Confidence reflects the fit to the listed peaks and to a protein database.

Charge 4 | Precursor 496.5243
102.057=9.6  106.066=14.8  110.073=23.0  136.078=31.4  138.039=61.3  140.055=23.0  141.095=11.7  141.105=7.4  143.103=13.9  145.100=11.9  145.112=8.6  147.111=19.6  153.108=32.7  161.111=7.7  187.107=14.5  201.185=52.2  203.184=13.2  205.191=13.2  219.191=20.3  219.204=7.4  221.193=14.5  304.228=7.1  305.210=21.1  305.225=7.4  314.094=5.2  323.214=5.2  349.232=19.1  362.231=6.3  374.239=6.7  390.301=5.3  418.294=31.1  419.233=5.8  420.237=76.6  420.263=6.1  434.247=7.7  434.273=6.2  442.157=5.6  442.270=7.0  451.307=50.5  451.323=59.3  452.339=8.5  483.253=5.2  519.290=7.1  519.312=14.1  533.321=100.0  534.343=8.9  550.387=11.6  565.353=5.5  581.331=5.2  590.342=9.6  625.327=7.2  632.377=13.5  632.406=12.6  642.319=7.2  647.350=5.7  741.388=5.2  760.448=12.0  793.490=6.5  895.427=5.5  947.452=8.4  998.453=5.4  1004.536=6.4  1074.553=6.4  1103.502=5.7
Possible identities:
#1 [iTRAQ8plex]-IDVQEDSVNEVK[iTRAQ8plex] 98%
Modifications: an iTRAQ 8-plex tag on the N-terminus and an iTRAQ 8-plex tag on K12
Molecular formula: C71[13C]14H143N21[15N]2O30
Calculated monoisotopic mass: 1982.0782 Da
Precursor mass error: -5.1 ppm
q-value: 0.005
Neutral mass: 1982.068 Da
Order taken from the database: V3-Q4, E5-D6, S7-E10
Fragment matches:
305.210 → whole tag
390.301 → a1
418.294 → b1
451.323 → y1
533.321 → b2
550.387 → y2
760.448 → b4
1004.536 → b6

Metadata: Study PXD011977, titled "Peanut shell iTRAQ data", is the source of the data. Derived from Arachis hypogaea. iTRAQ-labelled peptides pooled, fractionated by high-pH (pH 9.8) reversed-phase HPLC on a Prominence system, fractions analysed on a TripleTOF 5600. The proteins were cleaved with trypsin. Run on TripleTOF 5600.